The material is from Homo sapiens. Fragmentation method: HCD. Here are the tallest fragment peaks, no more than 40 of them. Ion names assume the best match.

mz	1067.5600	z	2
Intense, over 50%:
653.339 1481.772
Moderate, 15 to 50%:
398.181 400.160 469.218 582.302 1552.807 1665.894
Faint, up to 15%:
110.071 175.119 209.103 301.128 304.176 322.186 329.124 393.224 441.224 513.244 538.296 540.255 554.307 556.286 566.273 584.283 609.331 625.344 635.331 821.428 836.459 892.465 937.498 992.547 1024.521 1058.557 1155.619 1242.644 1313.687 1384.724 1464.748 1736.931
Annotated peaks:
ion	m/z
y1 +R	175.119
y4 +SLY	538.296
y5 +A	609.331
y8 +GAV	836.459
y10 +GV	992.547
y11 +Y	1155.619
y12 +S	1242.644
y13 +A	1313.687
y14 +A	1384.724
y15 +P	1481.772
y16 +A	1552.807
y17 +L	1665.894
y18 +A	1736.931
y19 2+ +H	937.498
b3 +PYH	398.181
b4 +A	469.218
b5 +L	582.302
b6 +A	653.339
b8 +PA	821.428
b9 +A	892.465
y15-NH3	1464.748
b6-H2O	635.331
a4	441.224
a5	554.307
a6	625.344
parent-H2O 2+	1058.557
HA internal	209.103
YH internal	301.128
HAL internal	322.186
HALA internal	393.224
Imm-H	110.071
Potential peptides: {"PYHALAPAASYGVGAVASLYR": "very high"}
Precursor error: +2.2 ppm | Intensity explained: 91% | Cleavages seen: 14 of 20 | Protein match: RNA binding protein fox-1 homolog 2 (RBFOX2, O43251) | Protein positions: 361-381 | Neutral mass: 2133.105 Da | Residues the ladder does not order: P1-Y2, G12-V13, G14-V16, S18-Y20